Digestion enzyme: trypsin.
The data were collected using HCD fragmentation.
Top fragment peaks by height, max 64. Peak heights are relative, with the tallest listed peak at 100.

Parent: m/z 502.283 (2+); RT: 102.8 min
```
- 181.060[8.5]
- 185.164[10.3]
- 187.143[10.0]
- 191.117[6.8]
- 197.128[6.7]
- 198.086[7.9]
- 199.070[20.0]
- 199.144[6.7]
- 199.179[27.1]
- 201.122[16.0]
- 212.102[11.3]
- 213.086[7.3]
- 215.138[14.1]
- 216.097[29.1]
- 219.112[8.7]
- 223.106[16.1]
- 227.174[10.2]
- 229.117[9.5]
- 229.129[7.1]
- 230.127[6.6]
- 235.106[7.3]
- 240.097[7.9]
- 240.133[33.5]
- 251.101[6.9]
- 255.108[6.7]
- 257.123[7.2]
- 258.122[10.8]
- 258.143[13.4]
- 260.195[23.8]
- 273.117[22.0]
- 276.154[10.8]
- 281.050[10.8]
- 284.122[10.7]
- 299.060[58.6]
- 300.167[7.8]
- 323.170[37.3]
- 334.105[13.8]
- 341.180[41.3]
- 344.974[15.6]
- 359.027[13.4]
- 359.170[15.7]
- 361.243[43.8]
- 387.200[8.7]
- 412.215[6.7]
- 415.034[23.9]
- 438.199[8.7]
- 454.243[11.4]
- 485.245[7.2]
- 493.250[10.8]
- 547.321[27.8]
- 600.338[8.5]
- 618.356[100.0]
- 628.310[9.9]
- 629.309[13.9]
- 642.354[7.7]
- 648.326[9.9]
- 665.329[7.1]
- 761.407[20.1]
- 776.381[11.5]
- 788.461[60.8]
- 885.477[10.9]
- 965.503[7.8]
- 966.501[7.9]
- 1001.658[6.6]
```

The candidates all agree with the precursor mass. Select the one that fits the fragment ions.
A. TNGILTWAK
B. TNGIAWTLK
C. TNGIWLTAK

Answer: B
Matched b and y ions per candidate: 5 for A, 7 for B and 4 for C.

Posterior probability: 99%
Matched peaks: 198.086 (b2-H2O); 199.070 (b2-NH3); 216.097 (b2); 255.108 (b3-H2O); 260.195 (y2); 273.117 (b3); 359.170 (internal AWT); 361.243 (y3); 547.321 (y4); 618.356 (y5); 788.461 (y7); 885.477 (y8-NH3)